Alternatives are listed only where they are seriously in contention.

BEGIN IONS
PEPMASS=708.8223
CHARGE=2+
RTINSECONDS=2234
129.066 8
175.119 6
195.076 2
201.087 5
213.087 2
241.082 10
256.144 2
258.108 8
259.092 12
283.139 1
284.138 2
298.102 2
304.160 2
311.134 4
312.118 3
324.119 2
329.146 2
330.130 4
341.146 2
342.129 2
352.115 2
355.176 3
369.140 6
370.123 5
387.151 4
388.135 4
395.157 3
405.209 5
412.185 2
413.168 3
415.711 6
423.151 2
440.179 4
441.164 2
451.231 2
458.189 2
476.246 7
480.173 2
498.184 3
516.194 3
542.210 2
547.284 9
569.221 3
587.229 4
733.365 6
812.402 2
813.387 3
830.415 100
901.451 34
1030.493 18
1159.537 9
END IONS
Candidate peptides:
#1 GAEEEAPWAATER (confident)
Modifications: none | Calculated mass: 1415.6317 Da | Precursor error: -1.2 ppm | Explained intensity: 88% | Observed mass: 1415.630 Da
Marked peaks: b2+ 129.066; y1+ 175.119; AE internal 201.087; EE-H2O internal 241.082; PW-CO internal 256.144; b3+ 258.108; EE internal 259.092; PW internal 284.138; y2+ 304.160; AEE-H2O internal 312.118; AEE internal 330.130; APW internal 355.176; b4-H2O+ 369.140; EEE-H2O internal 370.123; b4+ 387.151; EEE internal 388.135; y3+ 405.209; y7++ 415.711; y8++ 451.231; y4+ 476.246; b5-H2O+ 498.184; b5+ 516.194; y5+ 547.284; b6-H2O+ 569.221; b6+ 587.229; y6+ 733.365; y7-H2O+ 812.402; y7-NH3+ 813.387; y7+ 830.415; y8+ 901.451; y9+ 1030.493; y10+ 1159.537

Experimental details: Source species: Homo sapiens. Fragmentation | HCD.